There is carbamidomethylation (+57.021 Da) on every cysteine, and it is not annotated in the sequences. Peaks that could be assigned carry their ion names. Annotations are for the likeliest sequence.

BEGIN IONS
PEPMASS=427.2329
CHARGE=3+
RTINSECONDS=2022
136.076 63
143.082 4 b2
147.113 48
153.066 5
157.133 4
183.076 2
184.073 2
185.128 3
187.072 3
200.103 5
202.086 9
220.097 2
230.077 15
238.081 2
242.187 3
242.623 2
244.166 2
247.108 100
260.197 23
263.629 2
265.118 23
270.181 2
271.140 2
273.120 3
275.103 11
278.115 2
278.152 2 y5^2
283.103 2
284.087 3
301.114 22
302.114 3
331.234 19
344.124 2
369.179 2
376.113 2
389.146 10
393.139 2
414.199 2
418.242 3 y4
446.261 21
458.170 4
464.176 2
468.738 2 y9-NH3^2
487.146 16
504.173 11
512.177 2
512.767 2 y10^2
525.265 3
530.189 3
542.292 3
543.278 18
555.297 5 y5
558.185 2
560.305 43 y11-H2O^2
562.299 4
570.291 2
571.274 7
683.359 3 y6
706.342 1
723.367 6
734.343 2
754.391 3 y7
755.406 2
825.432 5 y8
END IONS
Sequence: AAIAQAAQHAATR
P(correct): 90%
Formula: C53H90N20O17
Calculated monoisotopic mass: 1278.6793 Da
Matched intensity: 12%
Cleavages seen: 7 of 12
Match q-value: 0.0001
Protein match: Very long-chain specific acyl-CoA dehydrogenase, mitochondrial (A0A8R2LU12)
Precursor neutral mass: 1278.677 Da

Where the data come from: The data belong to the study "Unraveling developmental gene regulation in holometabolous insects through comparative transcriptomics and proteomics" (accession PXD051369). The sample was obtained from Bombyx mori. Sample details: material: whole animal; time: egg, freshly laid (white); stage: egg. Digestion of the proteins employed trypsin. For these measurements the instrument was Orbitrap Exploris 480 and fragmentation was done by HCD.